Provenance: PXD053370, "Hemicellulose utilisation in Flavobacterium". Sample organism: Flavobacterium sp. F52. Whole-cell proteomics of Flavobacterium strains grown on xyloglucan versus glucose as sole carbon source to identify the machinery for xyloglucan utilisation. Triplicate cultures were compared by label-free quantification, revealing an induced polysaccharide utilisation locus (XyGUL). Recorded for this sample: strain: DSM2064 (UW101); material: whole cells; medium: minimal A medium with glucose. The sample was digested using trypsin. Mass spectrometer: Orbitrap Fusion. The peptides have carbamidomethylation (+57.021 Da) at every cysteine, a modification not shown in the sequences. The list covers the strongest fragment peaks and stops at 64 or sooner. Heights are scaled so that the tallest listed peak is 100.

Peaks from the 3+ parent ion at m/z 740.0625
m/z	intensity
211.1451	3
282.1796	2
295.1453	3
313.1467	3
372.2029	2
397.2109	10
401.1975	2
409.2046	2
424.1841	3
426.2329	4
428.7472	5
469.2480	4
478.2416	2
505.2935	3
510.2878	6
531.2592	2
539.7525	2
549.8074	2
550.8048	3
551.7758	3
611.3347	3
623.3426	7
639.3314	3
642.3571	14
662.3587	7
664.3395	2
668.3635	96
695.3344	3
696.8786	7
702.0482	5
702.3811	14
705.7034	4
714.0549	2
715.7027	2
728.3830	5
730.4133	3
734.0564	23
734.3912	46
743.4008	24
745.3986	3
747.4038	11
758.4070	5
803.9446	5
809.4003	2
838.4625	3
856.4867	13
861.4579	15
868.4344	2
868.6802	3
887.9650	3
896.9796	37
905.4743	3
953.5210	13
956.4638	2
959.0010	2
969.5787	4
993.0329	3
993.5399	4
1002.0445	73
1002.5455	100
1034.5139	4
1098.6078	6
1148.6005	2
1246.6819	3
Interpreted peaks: internal PI 211.1451 | internal PIA 282.1796 | b3-H2O 295.1453 | b3 313.1467 | y7^2 372.2029 | b4-NH3 409.2046 | internal FFE 424.1841 | b4 426.2329 | y8^2 428.7472 | y5 505.2935 | internal PIADL 510.2878 | y10^2 549.8074 | internal PIADLT 611.3347 | y11^2 623.3426 | y6 642.3571 | y18^3 668.3635 | y12^2 696.8786 | y19^3 702.0482 | precursor-H2O^3 734.0564 | precursor-NH3^3 734.3912 | y7 743.4008 | y13^2 747.4038 | y14^2 803.9446 | b8-NH3 809.4003 | y8-H2O 838.4625 | y8 856.4867 | y15^2 861.4579 | y16-H2O^2 887.9650 | y16^2 896.9796 | y17^2 953.5210 | b9-NH3 956.4638 | y9 969.5787 | y18-H2O^2 993.0329 | y18-NH3^2 993.5399 | y18^2 1002.0445 | y18^2 iso1 1002.5455 | y10 1098.6078
Sequences that fit:
#1 NTPIADLTFFELLTHTSGLK (99%)
Modifications: none
Molecular formula: C102H160N24O31
Precursor error: -1.1 ppm
Bond coverage: 15 of 19
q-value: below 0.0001
Observed mass: 2217.166 Da
Residues whose order the peaks leave open: T16-K20